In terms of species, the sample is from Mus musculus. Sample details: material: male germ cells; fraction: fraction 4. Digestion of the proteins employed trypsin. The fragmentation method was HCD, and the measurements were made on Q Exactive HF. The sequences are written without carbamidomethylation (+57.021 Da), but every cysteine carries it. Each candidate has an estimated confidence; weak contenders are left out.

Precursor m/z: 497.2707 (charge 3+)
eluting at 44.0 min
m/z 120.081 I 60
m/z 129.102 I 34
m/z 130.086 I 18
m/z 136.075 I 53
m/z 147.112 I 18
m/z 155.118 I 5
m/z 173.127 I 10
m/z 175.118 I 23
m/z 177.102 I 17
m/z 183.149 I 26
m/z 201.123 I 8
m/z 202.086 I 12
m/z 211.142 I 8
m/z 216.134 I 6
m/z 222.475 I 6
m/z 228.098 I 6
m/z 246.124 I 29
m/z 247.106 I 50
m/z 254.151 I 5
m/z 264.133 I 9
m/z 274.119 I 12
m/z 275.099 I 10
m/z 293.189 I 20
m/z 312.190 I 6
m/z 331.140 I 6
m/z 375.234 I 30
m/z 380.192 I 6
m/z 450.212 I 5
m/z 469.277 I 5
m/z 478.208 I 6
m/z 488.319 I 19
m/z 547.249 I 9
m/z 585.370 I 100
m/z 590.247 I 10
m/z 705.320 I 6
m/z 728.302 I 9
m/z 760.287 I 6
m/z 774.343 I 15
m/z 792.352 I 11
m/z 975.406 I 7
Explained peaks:
y1 +R	175.118
y3 +TV	375.234
y4 +I	488.319
y5 +P	585.370
y5++	293.189
b5	547.249
b7 +TG	705.320
b8 +S	792.352
b8-H2O	774.343
internal PIT	312.190
Top candidate: KESMATGSIPITVR
How sure: firm
Mods: none; Formula: C63H112N18O21S; Precursor error: -4.5 ppm; Intensity explained: 34%; Bonds covered: 7 of 13; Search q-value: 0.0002; Source protein: DNA replication licensing factor MCM2 (Mcm2, P97310); Organism: Mus musculus; Residues whose order the peaks leave open: K1-A5, T6-G7, T12-V13